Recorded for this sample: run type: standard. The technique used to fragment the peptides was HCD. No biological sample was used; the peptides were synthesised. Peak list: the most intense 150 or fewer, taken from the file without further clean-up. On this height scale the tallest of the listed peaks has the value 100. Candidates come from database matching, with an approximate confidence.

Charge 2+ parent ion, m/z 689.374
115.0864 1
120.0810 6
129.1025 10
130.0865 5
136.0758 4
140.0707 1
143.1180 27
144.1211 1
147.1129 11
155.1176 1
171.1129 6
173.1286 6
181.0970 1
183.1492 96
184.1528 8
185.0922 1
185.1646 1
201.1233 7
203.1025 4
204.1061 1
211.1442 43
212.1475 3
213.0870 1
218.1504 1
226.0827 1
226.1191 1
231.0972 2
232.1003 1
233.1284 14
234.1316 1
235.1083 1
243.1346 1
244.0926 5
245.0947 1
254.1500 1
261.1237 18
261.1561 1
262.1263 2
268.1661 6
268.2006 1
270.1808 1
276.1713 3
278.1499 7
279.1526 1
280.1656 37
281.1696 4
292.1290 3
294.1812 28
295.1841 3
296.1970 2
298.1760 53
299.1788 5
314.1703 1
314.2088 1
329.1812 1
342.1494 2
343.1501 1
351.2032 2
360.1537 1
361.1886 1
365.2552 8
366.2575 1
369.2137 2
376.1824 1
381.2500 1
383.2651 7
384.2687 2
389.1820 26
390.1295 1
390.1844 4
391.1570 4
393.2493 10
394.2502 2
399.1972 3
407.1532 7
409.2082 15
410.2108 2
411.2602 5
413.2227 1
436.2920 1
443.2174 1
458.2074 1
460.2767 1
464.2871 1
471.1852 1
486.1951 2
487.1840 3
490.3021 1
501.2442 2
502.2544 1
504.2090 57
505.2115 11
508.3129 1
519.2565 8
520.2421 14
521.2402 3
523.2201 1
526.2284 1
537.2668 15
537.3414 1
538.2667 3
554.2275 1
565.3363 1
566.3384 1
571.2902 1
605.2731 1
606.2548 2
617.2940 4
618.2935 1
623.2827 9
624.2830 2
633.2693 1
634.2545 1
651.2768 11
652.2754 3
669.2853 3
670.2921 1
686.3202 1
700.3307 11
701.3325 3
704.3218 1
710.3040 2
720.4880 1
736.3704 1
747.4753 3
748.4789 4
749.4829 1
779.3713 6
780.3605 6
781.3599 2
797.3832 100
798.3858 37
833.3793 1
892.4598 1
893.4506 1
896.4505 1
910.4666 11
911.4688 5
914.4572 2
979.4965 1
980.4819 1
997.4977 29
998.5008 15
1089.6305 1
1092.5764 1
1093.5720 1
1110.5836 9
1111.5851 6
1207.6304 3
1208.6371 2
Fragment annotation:
147.1129 → y1 +K
294.1812 → y2 +F
409.2082 → y3 +D
537.2668 → y4 +Q
700.3307 → y5 +Y
797.3832 → y6 +P
399.1972 → y6^2
910.4666 → y7 +L
997.4977 → y8 +S
1110.5836 → y9 +L
1207.6304 → y10 +P
171.1129 → b2 +AV
268.1661 → b3 +P
381.2500 → b4 +L
129.1025 → y1-H2O
130.0865 → y1-NH3
276.1713 → y2-H2O
519.2565 → y4-H2O
520.2421 → y4-NH3
779.3713 → y6-H2O
780.3605 → y6-NH3
892.4598 → y7-H2O
979.4965 → y8-H2O
980.4819 → y8-NH3
1092.5764 → y9-H2O
143.1180 → a2
280.1656 → internal-PLS-H2O
296.1970 → internal-LSL-H2O
298.1760 → internal-PLS
314.2088 → internal-LSL
389.1820 → internal-PYQ
407.1532 → internal-YQD
411.2602 → internal-PLSL
504.2090 → internal-PYQD
508.3129 → internal-PLSLP
554.2275 → internal-YQDF
651.2768 → internal-PYQDF
120.0810 → immonium F
136.0758 → immonium Y
144.1211 → a2 iso1
281.1696 → internal-PLS-H2O iso1
295.1841 → y2 iso1
299.1788 → internal-PLS iso1
390.1844 → internal-PYQ iso1
410.2108 → y3 iso1
505.2115 → internal-PYQD iso1
538.2667 → y4 iso1
652.2754 → internal-PYQDF iso1
701.3325 → y5 iso1
781.3599 → y6-NH3 iso1
798.3858 → y6 iso1
911.4688 → y7 iso1
998.5008 → y8 iso1
1093.5720 → y9-H2O iso1
1111.5851 → y9 iso1
1208.6371 → y10 iso1
Top hit: AVPLSLPYQDFK
Match probability: 0.99
Formula: C66H100N14O18 | Matched intensity: 64% | Neutral mass: 1376.733 Da